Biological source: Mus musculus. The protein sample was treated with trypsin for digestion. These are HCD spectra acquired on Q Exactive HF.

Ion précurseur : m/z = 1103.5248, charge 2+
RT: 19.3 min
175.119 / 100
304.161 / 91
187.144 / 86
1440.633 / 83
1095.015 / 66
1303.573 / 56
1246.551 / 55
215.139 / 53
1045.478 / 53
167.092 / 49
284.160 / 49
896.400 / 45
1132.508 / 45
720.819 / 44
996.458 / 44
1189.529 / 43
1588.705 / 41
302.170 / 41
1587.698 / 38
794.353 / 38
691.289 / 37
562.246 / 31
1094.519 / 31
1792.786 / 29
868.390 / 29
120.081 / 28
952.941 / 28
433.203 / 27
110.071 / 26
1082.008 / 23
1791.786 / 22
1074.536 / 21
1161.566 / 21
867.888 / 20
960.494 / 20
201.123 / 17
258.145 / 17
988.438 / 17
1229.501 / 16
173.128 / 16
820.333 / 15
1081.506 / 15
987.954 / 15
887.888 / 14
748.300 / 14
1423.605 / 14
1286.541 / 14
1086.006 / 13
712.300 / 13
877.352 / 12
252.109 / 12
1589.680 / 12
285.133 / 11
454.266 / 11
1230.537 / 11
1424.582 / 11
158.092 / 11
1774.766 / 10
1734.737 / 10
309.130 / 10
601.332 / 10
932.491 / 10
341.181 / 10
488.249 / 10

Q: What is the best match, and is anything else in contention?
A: {"TLSLGFFH(cam)NSPKEEEEER": "very likely"}

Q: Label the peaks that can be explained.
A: 175.119 -> y1; 304.161 -> y2; 433.203 -> y3; 562.246 -> y4; 691.289 -> y5; 820.333 -> y6; 1045.478 -> y8; 1132.508 -> y9; 1246.551 -> y10; 1440.633 -> y11; 720.819 -> y11++; 1587.698 -> y12; 794.353 -> y12++; 867.888 -> y13++; 1791.786 -> y14; 896.400 -> y14++; 952.941 -> y15++; 996.458 -> y16++; 215.139 -> b2; 302.170 -> b3; 960.494 -> b8; 1074.536 -> b9; 1161.566 -> b10; 158.092 -> y1-NH3; 1423.605 -> y11-NH3; 712.300 -> y11-NH3++; 1774.766 -> y14-NH3; 887.888 -> y14-NH3++; 284.160 -> b3-H2O; 454.266 -> b5-H2O; 601.332 -> b6-H2O; 187.144 -> a2; 932.491 -> a8; 1094.519 -> precursor-H2O++; 1095.015 -> precursor-NH3++; 173.128 -> int(LS-CO); 201.123 -> int(LS); 258.145 -> int(KE); 309.130 -> int(H(cam)N); 110.071 -> H immonium; 120.081 -> F immonium; 868.390 -> y13++ M+1; 1588.705 -> y12 M+1; 1792.786 -> y14 M+1

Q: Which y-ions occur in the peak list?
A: y1, y2, y3, y4, y5, y6, y8, y9, y10, y11, y12, y13, y14, y15 and y16.

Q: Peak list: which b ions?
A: b2, b3, b8, b9 and b10.